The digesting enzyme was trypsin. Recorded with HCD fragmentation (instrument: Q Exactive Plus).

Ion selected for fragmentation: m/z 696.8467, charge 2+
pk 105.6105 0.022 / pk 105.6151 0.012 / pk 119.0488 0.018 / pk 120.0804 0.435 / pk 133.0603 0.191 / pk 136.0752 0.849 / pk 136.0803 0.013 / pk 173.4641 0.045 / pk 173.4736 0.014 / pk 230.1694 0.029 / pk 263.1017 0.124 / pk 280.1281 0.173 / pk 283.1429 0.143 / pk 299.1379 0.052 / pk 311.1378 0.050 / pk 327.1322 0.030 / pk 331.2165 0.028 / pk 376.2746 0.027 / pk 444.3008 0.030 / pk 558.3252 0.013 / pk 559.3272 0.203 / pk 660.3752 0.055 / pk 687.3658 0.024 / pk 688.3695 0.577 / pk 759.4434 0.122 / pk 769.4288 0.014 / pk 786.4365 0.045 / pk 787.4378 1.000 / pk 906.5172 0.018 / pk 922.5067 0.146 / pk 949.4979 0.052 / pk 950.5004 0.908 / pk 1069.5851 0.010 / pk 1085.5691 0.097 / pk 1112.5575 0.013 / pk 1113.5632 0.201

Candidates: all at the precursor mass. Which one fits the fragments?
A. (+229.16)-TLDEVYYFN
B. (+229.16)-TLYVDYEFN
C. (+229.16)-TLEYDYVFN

(+229.16)-TLDEVYYFN (A). Number of matched b and y ions: 9 for A, 5 for B and 5 for C.

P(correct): 0.99
Ions assigned:
mz,ion
120.0804,imm. F
133.0603,y(1)+
136.0752,imm. Y
230.1694,whole tag
263.1017,y(2)-NH3+
280.1281,y(2)+
283.1429,YF-CO internal
299.1379,YY-CO internal
311.1378,YF internal
327.1322,YY internal
331.2165,b(1)+
444.3008,b(2)+
559.3272,b(3)+
660.3752,a(4)+
688.3695,b(4)+
759.4434,a(5)+
769.4288,b(5)-H2O+
787.4378,b(5)+
922.5067,a(6)+
950.5004,b(6)+
1085.5691,a(7)+
1113.5632,b(7)+